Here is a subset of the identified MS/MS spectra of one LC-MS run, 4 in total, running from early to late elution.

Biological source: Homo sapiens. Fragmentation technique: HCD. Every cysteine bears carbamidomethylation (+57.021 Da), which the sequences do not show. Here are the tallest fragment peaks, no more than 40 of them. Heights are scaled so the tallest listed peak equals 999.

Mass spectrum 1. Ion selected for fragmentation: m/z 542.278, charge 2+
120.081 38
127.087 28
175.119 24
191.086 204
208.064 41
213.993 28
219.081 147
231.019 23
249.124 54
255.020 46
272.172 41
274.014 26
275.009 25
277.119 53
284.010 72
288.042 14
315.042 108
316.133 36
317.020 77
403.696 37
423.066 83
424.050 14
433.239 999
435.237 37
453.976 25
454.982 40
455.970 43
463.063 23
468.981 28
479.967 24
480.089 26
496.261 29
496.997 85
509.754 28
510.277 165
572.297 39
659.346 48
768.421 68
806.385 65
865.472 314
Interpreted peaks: {"y1 +R": 175.119, "y2 +P": 272.172, "y3 +Y": 435.237, "y4 +H": 572.297, "y6 +PV": 768.421, "y7 +P": 865.472, "y7^2": 433.239, "b2 +M(ox)A": 219.081, "b3 +P": 316.133, "a2": 191.086, "parent-64^2": 510.277}
Best hit: M(ox)APPVHYPR
Conf.: 99%
Intensity explained: 63%
Observed mass: 1082.541 Da

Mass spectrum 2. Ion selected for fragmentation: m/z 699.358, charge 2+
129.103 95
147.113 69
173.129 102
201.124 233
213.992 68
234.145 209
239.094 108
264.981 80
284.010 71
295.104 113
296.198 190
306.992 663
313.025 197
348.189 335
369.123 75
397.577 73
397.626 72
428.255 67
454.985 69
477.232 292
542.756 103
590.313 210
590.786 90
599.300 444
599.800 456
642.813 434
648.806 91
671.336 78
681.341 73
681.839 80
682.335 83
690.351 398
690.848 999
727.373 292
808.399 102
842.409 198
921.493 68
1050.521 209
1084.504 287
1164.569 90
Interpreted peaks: {"y1 +K": 147.113, "y2 +S": 234.145, "y3 +N": 348.189, "y4 +E": 477.232, "y5 +L": 590.313, "y6 +H": 727.373, "y7 +D": 842.409, "y9 +NQ": 1084.504, "y9^2": 542.756, "y10^2 +L": 599.300, "y11^2 +S": 642.813, "b2 +LS": 201.124, "b4 +LN": 428.255, "b6 +QD": 671.336, "b7 +H": 808.399, "b8 +L": 921.493, "b9 +E": 1050.521, "b10 +N": 1164.569, "y1-18": 129.103, "y10-17^2": 590.786, "b3-18": 296.198, "a2": 173.129, "parent-18^2": 690.351, "parent-17^2": 690.848, "y10^2 iso1": 599.800}
Best hit: LSLNQDHLENSK
Conf.: 99%
Intensity explained: 76%
Observed mass: 1396.701 Da

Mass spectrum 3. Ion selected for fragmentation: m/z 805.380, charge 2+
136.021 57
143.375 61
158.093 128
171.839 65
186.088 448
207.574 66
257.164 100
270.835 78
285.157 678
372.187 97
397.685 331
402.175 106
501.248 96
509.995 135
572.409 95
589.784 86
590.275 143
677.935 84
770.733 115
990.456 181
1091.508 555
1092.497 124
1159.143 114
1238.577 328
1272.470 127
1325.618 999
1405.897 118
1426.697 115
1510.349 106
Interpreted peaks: {"y5": 590.275, "y8 +WDV": 990.456, "y9 +T": 1091.508, "y10 +F": 1238.577, "y11 +S": 1325.618, "b2 +NA": 186.088, "b3 +V": 285.157, "b4 +S": 372.187, "b5-18": 501.248, "a2": 158.093, "a3": 257.164}
Best hit: NAVSFTWDVNEEAK
Conf.: 90%
Intensity explained: 65%
Observed mass: 1608.745 Da

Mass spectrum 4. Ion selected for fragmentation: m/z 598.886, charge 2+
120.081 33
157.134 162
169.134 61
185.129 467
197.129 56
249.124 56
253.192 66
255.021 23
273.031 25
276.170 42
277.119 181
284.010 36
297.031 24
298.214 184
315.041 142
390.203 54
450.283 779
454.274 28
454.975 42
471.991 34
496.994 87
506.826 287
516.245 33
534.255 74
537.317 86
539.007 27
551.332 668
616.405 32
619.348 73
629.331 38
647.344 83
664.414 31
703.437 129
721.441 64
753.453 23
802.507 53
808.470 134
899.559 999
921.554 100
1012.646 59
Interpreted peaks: {"y6": 616.405, "y7 +S": 703.437, "y8 +V": 802.507, "y9 +P": 899.559, "y9^2": 450.283, "y10 +I": 1012.646, "y10^2": 506.826, "b2 +AI": 185.129, "b3 +I": 298.214, "a2": 157.134, "internal PV-28": 169.134, "internal PV": 197.129}
Best hit: AIIPVSGITVVK
Conf.: 90%
Intensity explained: 59%
Observed mass: 1195.757 Da